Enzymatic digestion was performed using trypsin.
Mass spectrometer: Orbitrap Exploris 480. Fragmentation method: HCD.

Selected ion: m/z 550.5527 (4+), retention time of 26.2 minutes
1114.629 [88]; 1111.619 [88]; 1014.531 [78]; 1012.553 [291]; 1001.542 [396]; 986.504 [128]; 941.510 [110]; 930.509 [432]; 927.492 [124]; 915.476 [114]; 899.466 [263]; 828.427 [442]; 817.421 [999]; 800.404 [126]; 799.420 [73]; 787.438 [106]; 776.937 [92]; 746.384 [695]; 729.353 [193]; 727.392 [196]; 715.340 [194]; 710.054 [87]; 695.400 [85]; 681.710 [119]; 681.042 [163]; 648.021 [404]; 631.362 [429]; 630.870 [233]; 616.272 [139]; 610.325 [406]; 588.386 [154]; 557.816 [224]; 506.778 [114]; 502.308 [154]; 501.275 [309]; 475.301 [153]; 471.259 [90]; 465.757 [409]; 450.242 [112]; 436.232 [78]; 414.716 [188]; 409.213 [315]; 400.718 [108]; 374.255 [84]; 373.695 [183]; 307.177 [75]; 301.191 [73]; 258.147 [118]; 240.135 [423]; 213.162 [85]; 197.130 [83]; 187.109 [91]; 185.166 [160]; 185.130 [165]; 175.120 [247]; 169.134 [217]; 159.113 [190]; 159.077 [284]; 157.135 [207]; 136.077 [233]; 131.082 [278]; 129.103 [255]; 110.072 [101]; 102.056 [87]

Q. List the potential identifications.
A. ASVLSERNEVLALADEQAKR (99%)

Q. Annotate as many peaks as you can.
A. {"817.421": "y7", "746.384": "y6", "930.509": "y8", "631.362": "y5", "240.135": "b3-18", "465.757": "y8^2", "610.325": "y16^3", "648.021": "y17^3", "1001.542": "y9", "409.213": "y7^2", "501.275": "y9^2", "1012.553": "y18-17^2", "159.077": "b2", "131.082": "a2", "175.120": "y1", "557.816": "y10^2", "157.135": "int LA-28", "729.353": "y6-17", "159.113": "int SV-28", "373.695": "y6^2", "185.130": "int LA", "681.042": "y18^3", "185.166": "int VL-28", "502.308": "y4", "986.504": "b9", "258.147": "b3", "187.109": "int SV", "1114.629": "y10", "710.054": "y19^3", "102.056": "immonium E", "213.162": "int VL", "374.255": "y3", "307.177": "y5-18^2"}